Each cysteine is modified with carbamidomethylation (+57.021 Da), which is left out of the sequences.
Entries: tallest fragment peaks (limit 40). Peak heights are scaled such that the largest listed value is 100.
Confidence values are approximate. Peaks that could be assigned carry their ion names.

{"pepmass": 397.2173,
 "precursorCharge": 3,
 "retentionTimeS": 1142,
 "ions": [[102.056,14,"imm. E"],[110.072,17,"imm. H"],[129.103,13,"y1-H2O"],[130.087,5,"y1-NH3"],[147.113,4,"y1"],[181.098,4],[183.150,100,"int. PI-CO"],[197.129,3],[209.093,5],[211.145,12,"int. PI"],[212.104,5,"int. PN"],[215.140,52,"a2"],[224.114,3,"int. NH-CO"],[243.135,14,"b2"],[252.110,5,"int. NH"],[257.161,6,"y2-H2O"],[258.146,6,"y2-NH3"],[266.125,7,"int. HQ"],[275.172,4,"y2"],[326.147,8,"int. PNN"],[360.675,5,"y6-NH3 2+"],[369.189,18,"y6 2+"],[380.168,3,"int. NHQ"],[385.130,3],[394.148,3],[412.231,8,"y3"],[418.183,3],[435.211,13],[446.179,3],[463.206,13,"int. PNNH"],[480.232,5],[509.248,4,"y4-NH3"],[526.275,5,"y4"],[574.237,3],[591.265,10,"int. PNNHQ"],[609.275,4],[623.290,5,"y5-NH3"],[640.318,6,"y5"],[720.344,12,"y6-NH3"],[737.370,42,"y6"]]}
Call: IEPIPNNHQK - very strong
Elemental formula: C52H84N16O16
Calculated mass: 1188.6251 Da
Error: +4.2 ppm
Explained intensity: 89%
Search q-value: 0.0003
Protein match: Immunoglobulin heavy constant mu (IGHM, A0A3Q2I9S7)
Position in protein: 126-135

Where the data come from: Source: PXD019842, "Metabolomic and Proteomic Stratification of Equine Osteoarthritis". This one is from Equus caballus. The sample: material: synovial fluid; extract: native (no depletion). The enzyme used for digestion was trypsin. The spectra were recorded on Q Exactive.